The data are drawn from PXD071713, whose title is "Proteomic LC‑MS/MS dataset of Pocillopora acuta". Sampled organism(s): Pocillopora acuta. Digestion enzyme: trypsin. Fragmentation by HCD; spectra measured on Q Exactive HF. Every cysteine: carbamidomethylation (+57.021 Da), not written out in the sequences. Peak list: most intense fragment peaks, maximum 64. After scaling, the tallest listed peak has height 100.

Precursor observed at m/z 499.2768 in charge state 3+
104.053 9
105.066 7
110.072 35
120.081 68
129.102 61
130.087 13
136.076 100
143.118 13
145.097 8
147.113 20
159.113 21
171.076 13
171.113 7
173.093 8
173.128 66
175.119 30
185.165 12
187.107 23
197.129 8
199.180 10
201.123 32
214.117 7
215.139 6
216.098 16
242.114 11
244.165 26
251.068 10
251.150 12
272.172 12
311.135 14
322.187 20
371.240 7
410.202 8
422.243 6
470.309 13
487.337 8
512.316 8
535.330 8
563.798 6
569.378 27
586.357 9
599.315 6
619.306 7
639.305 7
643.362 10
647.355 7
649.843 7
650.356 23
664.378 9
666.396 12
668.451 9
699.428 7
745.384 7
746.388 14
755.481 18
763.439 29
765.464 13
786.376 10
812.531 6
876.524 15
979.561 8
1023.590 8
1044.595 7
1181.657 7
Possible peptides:
1. VSQGTFLIDIM[Oxidation]KK (prob. 99%)
PTMs: oxidation on M11; Formula: C67H114N16O20S; Calculated monoisotopic mass: 1494.8116 Da; Explained intensity: 31%; Bond coverage: 9 of 12; Order not shown by the fragments: V1-S2, G4-T5, M11-K12
Explained peaks:
104.053 9 Imm-M
105.066 7 none
110.072 35 none
120.081 68 Imm-F
129.102 61 y1-18
130.087 13 y1-17
136.076 100 none
143.118 13 none
145.097 8 none
147.113 20 y1
159.113 21 a2
171.076 13 none
171.113 7 none
173.093 8 none
173.128 66 none
175.119 30 none
185.165 12 none
187.107 23 b2
197.129 8 none
199.180 10 none
201.123 32 none
214.117 7 none
215.139 6 none
216.098 16 none
242.114 11 none
244.165 26 none
251.068 10 none
251.150 12 none
272.172 12 none
311.135 14 none
322.187 20 none
371.240 7 none
410.202 8 none
422.243 6 y3
470.309 13 none
487.337 8 none
512.316 8 none
535.330 8 y4
563.798 6 none
569.378 27 none
586.357 9 y5-64
599.315 6 none
619.306 7 none
639.305 7 none
643.362 10 none
647.355 7 none
649.843 7 none
650.356 23 y5
664.378 9 none
666.396 12 none
668.451 9 none
699.428 7 none
745.384 7 none
746.388 14 none
755.481 18 none
763.439 29 y6
765.464 13 none
786.376 10 none
812.531 6 none
876.524 15 y7
979.561 8 none
1023.590 8 y8
1044.595 7 none
1181.657 7 y10